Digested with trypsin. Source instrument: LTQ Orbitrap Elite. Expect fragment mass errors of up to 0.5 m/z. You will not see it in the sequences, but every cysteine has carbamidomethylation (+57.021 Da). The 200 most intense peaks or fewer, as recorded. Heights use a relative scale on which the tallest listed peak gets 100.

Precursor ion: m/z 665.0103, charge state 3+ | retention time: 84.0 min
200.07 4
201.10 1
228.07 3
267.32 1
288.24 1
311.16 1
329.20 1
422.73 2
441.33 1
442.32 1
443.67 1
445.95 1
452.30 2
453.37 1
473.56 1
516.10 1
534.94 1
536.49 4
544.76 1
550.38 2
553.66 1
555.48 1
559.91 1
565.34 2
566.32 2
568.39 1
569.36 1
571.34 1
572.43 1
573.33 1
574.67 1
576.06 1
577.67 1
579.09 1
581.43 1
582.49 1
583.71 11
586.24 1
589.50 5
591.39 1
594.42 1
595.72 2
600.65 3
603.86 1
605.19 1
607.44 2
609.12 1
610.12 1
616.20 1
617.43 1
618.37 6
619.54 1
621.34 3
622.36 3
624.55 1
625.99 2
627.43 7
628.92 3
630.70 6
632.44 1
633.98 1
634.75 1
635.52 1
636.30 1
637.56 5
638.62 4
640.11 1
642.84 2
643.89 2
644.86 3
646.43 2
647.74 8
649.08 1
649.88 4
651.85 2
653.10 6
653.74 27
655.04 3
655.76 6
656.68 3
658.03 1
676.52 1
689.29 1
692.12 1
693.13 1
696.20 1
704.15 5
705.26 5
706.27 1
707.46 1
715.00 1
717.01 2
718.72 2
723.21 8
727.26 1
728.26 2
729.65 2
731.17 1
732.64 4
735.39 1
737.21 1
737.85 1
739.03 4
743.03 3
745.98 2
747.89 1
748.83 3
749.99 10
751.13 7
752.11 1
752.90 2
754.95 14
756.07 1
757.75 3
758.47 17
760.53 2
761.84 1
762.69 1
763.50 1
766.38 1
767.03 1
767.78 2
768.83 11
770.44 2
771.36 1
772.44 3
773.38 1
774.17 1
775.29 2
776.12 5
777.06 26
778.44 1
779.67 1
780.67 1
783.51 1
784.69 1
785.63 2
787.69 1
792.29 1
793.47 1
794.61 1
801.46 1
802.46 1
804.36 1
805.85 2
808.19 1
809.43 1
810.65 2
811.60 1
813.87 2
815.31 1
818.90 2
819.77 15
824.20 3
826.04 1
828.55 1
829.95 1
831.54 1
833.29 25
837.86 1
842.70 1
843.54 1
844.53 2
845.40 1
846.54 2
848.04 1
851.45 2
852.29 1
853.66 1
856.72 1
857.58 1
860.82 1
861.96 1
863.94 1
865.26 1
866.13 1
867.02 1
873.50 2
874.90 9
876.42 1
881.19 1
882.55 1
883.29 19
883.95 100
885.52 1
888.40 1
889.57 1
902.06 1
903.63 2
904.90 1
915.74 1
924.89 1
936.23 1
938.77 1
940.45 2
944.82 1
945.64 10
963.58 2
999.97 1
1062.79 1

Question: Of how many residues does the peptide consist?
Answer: Peptide length = 18 residues.

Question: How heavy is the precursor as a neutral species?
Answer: With 1.00728 as the proton mass, (m/z − 1.00728) × 3 = 1992.009 Da.

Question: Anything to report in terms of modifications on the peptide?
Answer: Yes, it bears oxidation on M6.

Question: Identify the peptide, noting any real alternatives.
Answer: NLTEEM[Oxidation]AGLDETIAKLTK
Reliability: 99%

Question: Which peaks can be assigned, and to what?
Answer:
ion	m/z
y(16)++	883.95
y(15)++	833.29
y(14)++	768.83
y(16)-NH3++ or y(16)-H2O++	874.90
a(2)	200.07
b(2)	228.07
b(16)++	873.50
b(14)++	752.90